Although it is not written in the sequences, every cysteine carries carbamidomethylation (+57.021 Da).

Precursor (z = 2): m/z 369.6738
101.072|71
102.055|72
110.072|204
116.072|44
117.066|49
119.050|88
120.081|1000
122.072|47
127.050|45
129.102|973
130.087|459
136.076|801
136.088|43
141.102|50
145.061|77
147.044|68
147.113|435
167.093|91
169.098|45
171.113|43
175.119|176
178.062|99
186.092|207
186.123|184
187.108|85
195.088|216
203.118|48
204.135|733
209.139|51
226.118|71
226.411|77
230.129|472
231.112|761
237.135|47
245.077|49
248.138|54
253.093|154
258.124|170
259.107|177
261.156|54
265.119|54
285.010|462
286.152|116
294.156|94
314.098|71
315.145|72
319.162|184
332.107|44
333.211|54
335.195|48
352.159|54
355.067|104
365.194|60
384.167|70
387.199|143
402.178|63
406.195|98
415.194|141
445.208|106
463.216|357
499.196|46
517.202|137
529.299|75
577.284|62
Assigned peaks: 147.113 y1+, 204.135 y2+, 319.162 y3+, 406.195 y4+, 463.216 y5+, 129.102 y1-H2O+, 130.087 y1-NH3+, 186.123 y2-H2O+, 187.108 y2-NH3+, 195.088 y4-NH3++, 445.208 y5-H2O+, 258.124 b2-H2O+, 259.107 b2-NH3+, 315.145 b3-H2O+, 402.178 b4-H2O+, 517.202 b5-H2O+, 101.072 a1+, 248.138 a2+, 120.081 F immonium
Match: QFGSDGK
ID confidence: 0.99
Other candidates: none close
Intensity explained: 49% | Protein match: ATP synthase-coupling factor 6, mitochondrial (ATPsynCF6, Q24407) | Residues: 76-82 | Neutral mass: 737.333 Da

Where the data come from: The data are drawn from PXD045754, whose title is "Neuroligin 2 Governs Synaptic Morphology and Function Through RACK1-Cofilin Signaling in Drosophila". Sampled organism(s): Drosophila melanogaster. Recorded for this sample: extract: affinity pull-down. Digestion was done with trypsin. Run on Q Exactive, fragmented with HCD.